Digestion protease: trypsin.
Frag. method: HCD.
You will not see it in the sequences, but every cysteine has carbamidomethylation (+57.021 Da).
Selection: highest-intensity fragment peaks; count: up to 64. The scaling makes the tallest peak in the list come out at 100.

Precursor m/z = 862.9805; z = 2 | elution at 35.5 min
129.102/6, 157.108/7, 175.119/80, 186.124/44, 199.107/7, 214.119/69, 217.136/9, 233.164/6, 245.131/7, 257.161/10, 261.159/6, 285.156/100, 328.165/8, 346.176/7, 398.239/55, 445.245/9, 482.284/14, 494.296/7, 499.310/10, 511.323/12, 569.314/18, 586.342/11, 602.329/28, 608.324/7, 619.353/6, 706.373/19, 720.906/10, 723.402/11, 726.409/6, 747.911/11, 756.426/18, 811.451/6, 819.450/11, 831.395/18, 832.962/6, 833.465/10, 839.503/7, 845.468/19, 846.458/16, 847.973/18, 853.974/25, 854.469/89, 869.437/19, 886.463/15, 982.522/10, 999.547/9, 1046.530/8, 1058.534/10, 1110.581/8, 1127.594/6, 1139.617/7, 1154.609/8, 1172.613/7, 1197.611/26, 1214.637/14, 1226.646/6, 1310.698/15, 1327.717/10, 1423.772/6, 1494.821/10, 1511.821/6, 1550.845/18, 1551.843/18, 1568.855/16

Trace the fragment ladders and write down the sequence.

The precursor at m/z 862.9805, charge 2+, has a neutral mass of 1723.946 Da.

Stepping through the y ions from the C-terminus, beginning from water plus a proton (19.018):
y1 175.119: +156.101 = R
y 499.310: +324.191 = unidentified residues
y 586.342: +87.032 = S
y 723.402: +137.060 = H
y 886.463: +163.061 = Y
y 999.547: +113.084 = L/I
y 1127.594: +128.047 = Q
y 1214.637: +87.043 = S
y 1327.717: +113.080 = L/I
End of the y ladder to MH+: 397.24 = unidentified residues

b-ion ladder, read starting at the N-terminus, from a single proton (1.007):
b2 214.119: +213.112 = a gap (could be G + R, or N + V, in either order)
b3 285.156: +71.037 = A
b4 398.239: +113.083 = L/I
b5 511.323: +113.084 = L/I
b7 726.409: +215.086 = a gap (could be N + T, or Q + S, in either order)
b8 839.503: +113.094 = L/I
b10 1139.617: +300.114 = a gap (could be H + Y, or N + W, in either order)
b11 1226.646: +87.029 = S
b 1550.845: +324.199 = unidentified residues
Gap between the last b ion and the whole peptide (MH+, less water): 156.10 = R

These steps get as far as {213.112}ALLSQLYHS{324.199}R, leaving the gaps open. I and L are not distinguished.

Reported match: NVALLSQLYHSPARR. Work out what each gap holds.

The gap of 213.112 is NV, calculated 213.111.
The gap of 324.199 is PAR, calculated 324.191.
Total: 1723.948 Da calculated, 1723.946 Da from the precursor.

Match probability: 0.99
Fragment matches:
m/z 285.16: b(3)
m/z 854.47: parent-NH3++
m/z 175.12: y(1)
m/z 214.12: b(2)
m/z 398.24: b(4)
m/z 186.12: a(2)
m/z 1197.61: y(10)-NH3
m/z 853.97: parent-H2O++
m/z 869.44: y(7)-NH3
m/z 706.37: y(6)-NH3
m/z 569.31: y(5)-NH3
m/z 1551.84: b(14) M+1
m/z 756.43: y(13)++
m/z 1550.85: b(14)
m/z 1310.70: y(11)-NH3
m/z 886.46: y(7)
m/z 482.28: y(4)-NH3
m/z 1214.64: y(10)
m/z 511.32: b(5)
m/z 747.91: y(13)-NH3++
m/z 586.34: y(5)
m/z 723.40: y(6)
m/z 1494.82: y(13)-NH3
m/z 1327.72: y(11)
m/z 499.31: y(4)
m/z 982.52: y(8)-NH3
m/z 257.16: a(3)
m/z 720.91: y(12)++
m/z 999.55: y(8)
m/z 1110.58: y(9)-NH3
m/z 1139.62: b(10)
m/z 839.50: b(8)
m/z 494.30: b(5)-NH3
m/z 157.11: y(1)-H2O
m/z 1423.77: y(12)-NH3
m/z 726.41: b(7)
m/z 1226.65: b(11)
m/z 1127.59: y(9)